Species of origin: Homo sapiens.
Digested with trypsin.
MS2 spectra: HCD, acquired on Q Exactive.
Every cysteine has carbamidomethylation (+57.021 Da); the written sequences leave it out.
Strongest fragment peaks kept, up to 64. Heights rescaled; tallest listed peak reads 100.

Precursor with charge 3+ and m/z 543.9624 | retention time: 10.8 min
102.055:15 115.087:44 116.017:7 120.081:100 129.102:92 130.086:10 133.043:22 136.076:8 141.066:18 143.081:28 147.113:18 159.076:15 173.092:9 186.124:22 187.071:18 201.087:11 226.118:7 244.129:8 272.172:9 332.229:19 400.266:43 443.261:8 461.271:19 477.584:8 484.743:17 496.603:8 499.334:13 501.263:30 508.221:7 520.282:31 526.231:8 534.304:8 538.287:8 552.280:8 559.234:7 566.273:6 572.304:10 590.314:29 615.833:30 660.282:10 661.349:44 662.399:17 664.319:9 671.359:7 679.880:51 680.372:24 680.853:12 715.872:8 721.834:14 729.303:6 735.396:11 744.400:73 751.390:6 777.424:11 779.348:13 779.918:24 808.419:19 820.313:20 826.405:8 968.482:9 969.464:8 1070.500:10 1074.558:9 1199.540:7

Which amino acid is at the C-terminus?
Lysine (K).

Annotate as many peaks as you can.
- 147.113: y1
- 400.266: y3
- 499.334: y4
- 662.399: y5
- 777.424: y6
- 1074.558: y9
- 615.833: y10²⁺
- 679.880: y11²⁺
- 744.400: y12²⁺
- 496.603: y12³⁺
- 779.918: y13²⁺
- 520.282: y13³⁺
- 143.081: b2
- 968.482: b9
- 484.743: b9²⁺
- 566.273: b10²⁺
- 129.102: y1-H2O
- 130.086: y1-NH3
- 735.396: y12-H2O²⁺
- 115.087: a2
- 244.129: a3
- 538.287: precursor-NH3³⁺
- 102.055: immonium E
- 136.076: immonium Y

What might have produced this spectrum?
AAEKRPAEDYVPRK, near certain, 99%
Probably mixed in: ADDKETCFAEEGKK (3+), giving b2 187.071, y3 332.229, y4 461.271, b5 559.234, y5 590.314, b6 660.282, y6 661.349, y7 808.419, b7 820.313